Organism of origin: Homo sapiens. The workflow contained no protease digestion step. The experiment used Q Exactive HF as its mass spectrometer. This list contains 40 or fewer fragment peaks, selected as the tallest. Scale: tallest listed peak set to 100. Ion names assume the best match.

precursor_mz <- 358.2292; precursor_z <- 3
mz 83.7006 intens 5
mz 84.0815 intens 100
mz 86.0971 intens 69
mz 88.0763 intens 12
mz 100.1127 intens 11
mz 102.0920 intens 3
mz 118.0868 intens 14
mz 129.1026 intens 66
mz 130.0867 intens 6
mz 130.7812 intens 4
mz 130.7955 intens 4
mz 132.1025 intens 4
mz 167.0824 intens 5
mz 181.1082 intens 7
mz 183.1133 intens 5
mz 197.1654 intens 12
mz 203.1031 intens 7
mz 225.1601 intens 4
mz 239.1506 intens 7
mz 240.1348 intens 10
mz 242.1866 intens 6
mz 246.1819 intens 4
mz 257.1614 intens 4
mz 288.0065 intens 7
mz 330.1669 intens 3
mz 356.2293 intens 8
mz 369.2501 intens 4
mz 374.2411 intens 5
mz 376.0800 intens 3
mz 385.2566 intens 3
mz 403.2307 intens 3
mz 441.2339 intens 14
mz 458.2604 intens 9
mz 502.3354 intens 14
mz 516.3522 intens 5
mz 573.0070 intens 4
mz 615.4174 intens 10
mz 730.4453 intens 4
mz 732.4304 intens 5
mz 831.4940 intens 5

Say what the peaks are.
immonium K-NH3 = 84.08, immonium L/I = 86.10, y1 = 118.09, b2-NH3 = 225.16, b2 = 242.19, y2 = 246.18, internal-ITD = 330.17, y3-H2O = 356.23, y3 = 374.24, internal-KQK = 385.26, b4-NH3 = 441.23, b4 = 458.26, y4 = 502.34, y5 = 615.42, y6 = 730.45, y7 = 831.49

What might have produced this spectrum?
  KITDLKQKV (secure, 99%)

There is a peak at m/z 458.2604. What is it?
The peak at m/z 458.2604 is assigned to b4, which represents the first 4 residues (KITD), charge 1+.